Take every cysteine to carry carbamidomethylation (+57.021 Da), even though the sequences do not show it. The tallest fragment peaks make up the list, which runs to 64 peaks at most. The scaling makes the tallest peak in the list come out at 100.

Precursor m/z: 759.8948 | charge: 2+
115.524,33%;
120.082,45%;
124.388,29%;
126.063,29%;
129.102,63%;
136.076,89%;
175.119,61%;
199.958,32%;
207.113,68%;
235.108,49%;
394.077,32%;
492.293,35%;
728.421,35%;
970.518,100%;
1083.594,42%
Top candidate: AYSNLGNAHVFLGR
Reliability: 90%
Modifications: none | Formula: C68H103N21O19 | Explained intensity: 65% | Cleavages seen: 5 of 13 | Protein's organism: Homo sapiens | Residues whose order the peaks leave open: A1-Y2, S3-L5, G6-A8, H9-V10, F11-G13
Labelled peaks:
115.524,33% [?];
120.082,45% [imm F];
124.388,29% [?];
126.063,29% [?];
129.102,63% [?];
136.076,89% [imm Y];
175.119,61% [y1+];
199.958,32% [?];
207.113,68% [a2+];
235.108,49% [b2+];
394.077,32% [?];
492.293,35% [y4+];
728.421,35% [y6+];
970.518,100% [y9+];
1083.594,42% [?]

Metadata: Taxon: Homo sapiens. Whole-cell lysates or FLAG immunoprecipitates were gel-separated, reduced, alkylated and digested in-gel with trypsin. Analysis used EASY-nLC 1000 nano-LC-MS/MS on a Q Exactive Plus. Conditions of this sample: strain: HEK293; material: cultured cells; genotype: expressing SELENON R189* nonsense variant (FLAG-tagged); treatment: sodium selenite; dose: 1 µM; extract: FLAG immunoprecipitation, gel-separated. Protease used: trypsin. Fragmentation by HCD.